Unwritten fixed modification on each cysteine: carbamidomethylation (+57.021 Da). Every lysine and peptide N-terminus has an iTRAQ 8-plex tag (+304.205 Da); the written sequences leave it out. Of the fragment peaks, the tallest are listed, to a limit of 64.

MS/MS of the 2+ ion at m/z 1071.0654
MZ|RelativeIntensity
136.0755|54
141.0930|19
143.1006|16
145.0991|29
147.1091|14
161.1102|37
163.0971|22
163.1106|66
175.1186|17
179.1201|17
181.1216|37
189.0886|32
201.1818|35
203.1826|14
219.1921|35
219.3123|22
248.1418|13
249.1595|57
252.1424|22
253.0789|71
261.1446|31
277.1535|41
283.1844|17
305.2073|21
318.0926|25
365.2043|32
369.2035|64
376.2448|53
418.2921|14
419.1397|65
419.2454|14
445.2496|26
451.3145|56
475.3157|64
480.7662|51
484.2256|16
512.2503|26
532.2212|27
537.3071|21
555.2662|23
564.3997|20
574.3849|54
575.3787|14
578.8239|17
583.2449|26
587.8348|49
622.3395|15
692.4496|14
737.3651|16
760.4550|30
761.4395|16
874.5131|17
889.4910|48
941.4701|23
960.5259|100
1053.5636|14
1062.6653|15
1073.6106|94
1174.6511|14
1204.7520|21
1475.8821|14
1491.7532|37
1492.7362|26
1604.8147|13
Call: AVVGEEALTSDDLLYLE (99%)
PTMs: only the fixed ones
Calculated mass: 2140.1094 Da
Mass error: +3.2 ppm
Intensity explained: 34%
Cleavages seen: 11 of 16
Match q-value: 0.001
Protein match: H+ ATPase (C7M84_017770, A0A3R7MT65)
Taxon: Penaeus vannamei
Fragment matches: 261.1446 -> y2 | 376.2448 -> b1 | 475.3157 -> b2 | 574.3849 -> b3 | 760.4550 -> b5 | 889.4910 -> b6 | 960.5259 -> b7 | 1073.6106 -> b8 | 1174.6511 -> b9 | 1491.7532 -> b12 | 1604.8147 -> b13 | 318.0926 -> int(SDD) | 419.1397 -> int(TSDD) | 136.0755 -> immonium Y

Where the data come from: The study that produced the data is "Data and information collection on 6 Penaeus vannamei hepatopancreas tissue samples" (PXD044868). The analysed material came from Penaeus vannamei. Recorded for this sample: material: hepatopancreas; treatment: white spot syndrome virus infection; time: 12 h post infection. Proteins were subjected to digestion with trypsin. Measured on Q Exactive HF.